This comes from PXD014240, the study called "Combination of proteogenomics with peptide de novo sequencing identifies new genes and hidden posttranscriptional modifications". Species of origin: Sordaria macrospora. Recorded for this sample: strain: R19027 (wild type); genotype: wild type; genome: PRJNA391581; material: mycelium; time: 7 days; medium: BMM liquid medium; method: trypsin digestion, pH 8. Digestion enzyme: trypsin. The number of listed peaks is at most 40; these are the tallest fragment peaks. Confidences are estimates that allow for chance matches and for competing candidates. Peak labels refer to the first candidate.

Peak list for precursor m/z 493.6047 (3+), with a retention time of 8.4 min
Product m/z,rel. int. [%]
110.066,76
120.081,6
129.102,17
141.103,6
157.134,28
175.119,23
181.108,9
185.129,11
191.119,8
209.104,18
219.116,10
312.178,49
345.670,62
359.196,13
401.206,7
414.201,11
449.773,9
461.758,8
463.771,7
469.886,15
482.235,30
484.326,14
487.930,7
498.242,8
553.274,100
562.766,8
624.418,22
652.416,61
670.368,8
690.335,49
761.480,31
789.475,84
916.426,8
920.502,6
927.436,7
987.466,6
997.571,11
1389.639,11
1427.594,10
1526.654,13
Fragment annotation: 175.119: y1, 482.235: y4, 553.274: y5, 690.335: y6, 345.670: y6++, 414.201: y7++, 498.242: y9++, 484.326: b4, 652.416: b6, 789.475: b7, 463.771: b8++, 997.571: b9, 624.418: a6, 761.480: a7, 487.930: parent-NH3+++, 181.108: int. AH-CO, 209.104: int. AH
Putative peptide: RLTIPAHHAYGSR
Chance of being right: 0.99
Formula: C65H103N23O17
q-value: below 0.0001
Protein: FK506-binding protein (SMACR_02962, A0A8S9A086)
Residues: 432-444
Organism: Sordaria macrospora